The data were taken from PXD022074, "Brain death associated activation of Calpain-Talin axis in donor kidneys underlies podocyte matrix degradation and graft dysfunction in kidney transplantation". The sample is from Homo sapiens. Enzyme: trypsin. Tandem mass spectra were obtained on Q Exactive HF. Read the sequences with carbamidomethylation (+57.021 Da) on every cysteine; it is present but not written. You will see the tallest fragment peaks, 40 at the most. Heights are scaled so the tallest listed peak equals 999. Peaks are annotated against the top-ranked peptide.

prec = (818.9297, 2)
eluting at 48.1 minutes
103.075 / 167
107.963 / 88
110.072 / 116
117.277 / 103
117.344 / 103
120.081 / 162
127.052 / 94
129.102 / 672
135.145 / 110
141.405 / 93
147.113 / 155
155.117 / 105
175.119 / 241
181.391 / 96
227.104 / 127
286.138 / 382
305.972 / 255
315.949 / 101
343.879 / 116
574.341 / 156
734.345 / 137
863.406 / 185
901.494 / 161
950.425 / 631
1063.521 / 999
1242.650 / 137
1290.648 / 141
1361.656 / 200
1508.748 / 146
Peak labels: y1 at 175.119, y7 at 863.406, y9 at 1063.521, y11 at 1290.648, y13 at 1508.748, b5 at 574.341, imm(F) at 120.081
Likeliest peptide: KFANILSEACSLQR (prob. 90%)
PTMs: only the fixed ones; Elemental formula: C70H117N21O22S; Mass error: +2.8 ppm; Intensity explained: 33%; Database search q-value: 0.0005; Protein: Acyl-coenzyme A synthetase ACSM3, mitochondrial (ACSM3, Q53FZ2); Position in protein: 106-119; Organism: Homo sapiens; Precursor neutral mass: 1635.845 Da; Residues whose order the peaks leave open: F2-A3, N4-I5, L6-S7, E8-Q13